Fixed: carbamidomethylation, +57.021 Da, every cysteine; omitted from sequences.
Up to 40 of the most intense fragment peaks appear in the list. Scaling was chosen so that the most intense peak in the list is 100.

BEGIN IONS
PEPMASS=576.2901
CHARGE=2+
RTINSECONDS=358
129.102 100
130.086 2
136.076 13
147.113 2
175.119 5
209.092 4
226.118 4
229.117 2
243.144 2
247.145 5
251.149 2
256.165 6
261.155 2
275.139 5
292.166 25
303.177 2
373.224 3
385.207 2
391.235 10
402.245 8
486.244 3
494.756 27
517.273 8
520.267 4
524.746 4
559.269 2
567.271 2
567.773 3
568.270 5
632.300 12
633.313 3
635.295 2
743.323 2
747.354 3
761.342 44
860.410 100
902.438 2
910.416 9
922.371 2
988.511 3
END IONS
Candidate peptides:
  YKVEDDVQR | secure
Formula: C49H78N14O18 | Calculated mass: 1150.5619 Da | Bonds covered: 8 of 8 | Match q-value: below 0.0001 | Precursor neutral mass: 1150.566 Da
Annotation:
136.076,imm(Y)
175.119,y1
229.117,internal VE
275.139,b2-NH3
292.166,b2
303.177,y2
373.224,b3-H2O
391.235,b3
402.245,y3
486.244,y8-NH3^2
494.756,y8^2
517.273,y4
567.773,prec-NH3^2
632.300,y5
761.342,y6
860.410,y7
988.511,y8

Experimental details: Organism(s): Scophthalmus maximus. Sample conditions: material: liver lipid droplets; time: 48 hours post-injection; treatment: PBS injection (control). Digestion enzyme: trypsin. Spectra from Q Exactive HF, fragmentation method HCD.